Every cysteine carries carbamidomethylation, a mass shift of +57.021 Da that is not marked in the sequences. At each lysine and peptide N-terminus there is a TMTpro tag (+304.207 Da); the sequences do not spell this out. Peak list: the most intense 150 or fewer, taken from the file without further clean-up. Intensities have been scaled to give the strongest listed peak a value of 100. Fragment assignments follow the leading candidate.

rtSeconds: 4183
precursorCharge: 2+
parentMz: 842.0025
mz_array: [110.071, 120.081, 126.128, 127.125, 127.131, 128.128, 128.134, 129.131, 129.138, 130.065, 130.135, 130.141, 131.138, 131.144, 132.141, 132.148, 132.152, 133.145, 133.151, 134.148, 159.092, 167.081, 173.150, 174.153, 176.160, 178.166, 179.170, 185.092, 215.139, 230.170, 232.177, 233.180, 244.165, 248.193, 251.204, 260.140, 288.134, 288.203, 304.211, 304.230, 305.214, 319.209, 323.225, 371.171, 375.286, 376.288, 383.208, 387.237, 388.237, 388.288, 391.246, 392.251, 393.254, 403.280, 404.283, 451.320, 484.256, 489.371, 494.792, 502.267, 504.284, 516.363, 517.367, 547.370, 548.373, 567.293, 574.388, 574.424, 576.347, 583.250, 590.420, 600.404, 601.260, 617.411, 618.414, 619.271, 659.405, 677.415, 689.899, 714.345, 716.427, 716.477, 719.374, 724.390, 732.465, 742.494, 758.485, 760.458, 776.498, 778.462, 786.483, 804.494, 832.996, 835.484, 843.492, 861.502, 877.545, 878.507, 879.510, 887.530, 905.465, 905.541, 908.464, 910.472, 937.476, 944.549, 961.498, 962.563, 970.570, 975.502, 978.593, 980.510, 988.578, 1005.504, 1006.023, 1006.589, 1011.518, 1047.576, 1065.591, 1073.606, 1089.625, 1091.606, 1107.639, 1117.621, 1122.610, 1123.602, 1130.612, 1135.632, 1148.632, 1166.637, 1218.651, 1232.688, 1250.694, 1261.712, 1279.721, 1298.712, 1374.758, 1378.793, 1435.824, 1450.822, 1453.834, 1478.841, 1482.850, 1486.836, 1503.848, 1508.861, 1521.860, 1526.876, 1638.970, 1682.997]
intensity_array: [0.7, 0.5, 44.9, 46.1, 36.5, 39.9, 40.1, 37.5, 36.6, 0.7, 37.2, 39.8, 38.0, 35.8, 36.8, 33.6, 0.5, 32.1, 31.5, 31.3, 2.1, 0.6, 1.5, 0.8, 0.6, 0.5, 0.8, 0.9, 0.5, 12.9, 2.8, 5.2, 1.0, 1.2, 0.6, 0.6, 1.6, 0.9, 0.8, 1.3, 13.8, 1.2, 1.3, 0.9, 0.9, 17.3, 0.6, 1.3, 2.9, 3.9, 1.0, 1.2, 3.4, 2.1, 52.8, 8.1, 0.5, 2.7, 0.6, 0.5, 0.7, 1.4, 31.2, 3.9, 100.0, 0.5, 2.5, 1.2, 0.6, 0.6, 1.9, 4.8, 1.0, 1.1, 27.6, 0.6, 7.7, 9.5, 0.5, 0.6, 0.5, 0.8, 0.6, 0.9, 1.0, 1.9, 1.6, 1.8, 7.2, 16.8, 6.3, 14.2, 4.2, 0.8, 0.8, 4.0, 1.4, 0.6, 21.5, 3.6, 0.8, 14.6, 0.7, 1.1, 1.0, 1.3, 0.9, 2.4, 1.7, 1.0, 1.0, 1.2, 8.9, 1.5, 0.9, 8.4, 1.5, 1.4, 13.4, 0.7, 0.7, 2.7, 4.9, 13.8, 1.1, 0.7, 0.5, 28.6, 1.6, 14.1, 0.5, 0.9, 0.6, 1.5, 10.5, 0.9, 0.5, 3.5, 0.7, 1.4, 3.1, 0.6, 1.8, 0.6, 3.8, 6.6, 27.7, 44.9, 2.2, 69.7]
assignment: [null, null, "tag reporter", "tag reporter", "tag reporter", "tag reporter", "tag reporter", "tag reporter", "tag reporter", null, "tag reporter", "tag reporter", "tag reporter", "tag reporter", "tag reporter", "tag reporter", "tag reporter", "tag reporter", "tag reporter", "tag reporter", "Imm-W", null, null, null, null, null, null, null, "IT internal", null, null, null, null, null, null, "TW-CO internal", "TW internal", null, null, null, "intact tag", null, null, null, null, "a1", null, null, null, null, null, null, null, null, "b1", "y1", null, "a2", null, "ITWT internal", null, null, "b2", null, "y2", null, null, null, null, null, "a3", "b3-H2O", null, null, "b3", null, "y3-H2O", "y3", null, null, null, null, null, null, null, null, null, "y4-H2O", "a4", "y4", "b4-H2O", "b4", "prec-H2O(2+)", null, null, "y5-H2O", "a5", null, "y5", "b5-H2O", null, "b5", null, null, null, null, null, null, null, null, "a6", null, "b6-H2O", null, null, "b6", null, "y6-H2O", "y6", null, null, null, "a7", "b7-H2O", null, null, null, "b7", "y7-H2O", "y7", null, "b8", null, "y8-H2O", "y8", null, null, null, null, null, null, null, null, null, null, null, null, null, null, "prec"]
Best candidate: VITWTTEPK
Conf.: near certain, 99%
Other candidates: n/a
Modified residues: only the fixed ones; Formula: C66[13C]14H129N13[15N]4O21; Mass error: +0.3 ppm; Intensity explained: 85%; Bond coverage: 8 of 8; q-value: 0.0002; Protein match: CLIP-associating protein 2 (Clasp2, Q99JD4); Residues: 817-825; Species: Rattus norvegicus; Residues whose order the peaks leave open: none

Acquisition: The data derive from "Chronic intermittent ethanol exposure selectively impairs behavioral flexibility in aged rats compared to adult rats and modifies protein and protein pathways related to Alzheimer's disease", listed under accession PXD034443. The material is from Rattus norvegicus. Conditions of this sample: material: hippocampus; time: young adult (8 weeks old at start); tmt mix: ethanol gavage and water gavage rats; fraction: 14. Digest: trypsin. Acquisition was done on Q Exactive HF.